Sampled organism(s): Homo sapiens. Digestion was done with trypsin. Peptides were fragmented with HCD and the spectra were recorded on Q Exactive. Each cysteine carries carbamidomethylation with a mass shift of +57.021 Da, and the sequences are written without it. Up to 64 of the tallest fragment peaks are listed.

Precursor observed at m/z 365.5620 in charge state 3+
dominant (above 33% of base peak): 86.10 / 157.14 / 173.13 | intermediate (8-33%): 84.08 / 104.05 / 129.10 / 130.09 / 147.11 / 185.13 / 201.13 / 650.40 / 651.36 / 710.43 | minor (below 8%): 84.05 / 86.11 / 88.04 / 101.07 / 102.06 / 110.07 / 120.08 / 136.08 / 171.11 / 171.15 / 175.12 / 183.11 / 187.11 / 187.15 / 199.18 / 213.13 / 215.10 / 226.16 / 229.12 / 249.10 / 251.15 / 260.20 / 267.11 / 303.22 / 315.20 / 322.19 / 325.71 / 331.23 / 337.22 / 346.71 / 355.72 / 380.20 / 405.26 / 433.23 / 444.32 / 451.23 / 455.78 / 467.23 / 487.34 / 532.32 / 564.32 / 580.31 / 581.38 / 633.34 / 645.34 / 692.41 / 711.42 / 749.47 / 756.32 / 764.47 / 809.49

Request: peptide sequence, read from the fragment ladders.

Precursor at m/z 365.5620 and 3+, hence neutral mass 1093.664 Da.

y series read C-terminus first; origin at water plus a proton (19.018):
y1 147.11: +128.09 = K
y2 260.20: +113.09 = L/I
y3 331.23: +71.03 = A
y4 444.32: +113.09 = L/I
y5 581.38: +137.06 = H
y6 710.43: +129.05 = E
Last y ion to MH+: 384.24 = a gap (residues unknown)

From these steps alone: [384.24]EHLALK. L is written for L/I.

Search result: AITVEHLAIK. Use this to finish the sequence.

Gap 384.24 -> AITV (384.237)
The whole peptide comes to 1093.650 Da, against 1093.664 measured.

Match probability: 0.99
Fragment assignments: 84.05 [immonium E-H2O], 84.08 [immonium K-NH3], 86.10 [immonium L/I], 102.06 [immonium E], 110.07 [immonium H], 129.10 [y1-H2O], 130.09 [y1-NH3], 147.11 [y1], 157.14 [a2], 173.13 [int(TV-CO)], 183.11 [int(TV-H2O)], 185.13 [b2], 201.13 [int(TV)], 229.12 [int(VE)], 249.10 [int(EH-H2O)], 251.15 [int(HL)], 260.20 [y2], 267.11 [int(EH)], 331.23 [y3], 346.71 [y6-H2O++], 355.72 [y6++], 380.20 [int(EHL)], 405.26 [y7++], 444.32 [y4], 455.78 [y8++], 467.23 [int(TVEH)], 581.38 [y5], 633.34 [b6-H2O], 710.43 [y6]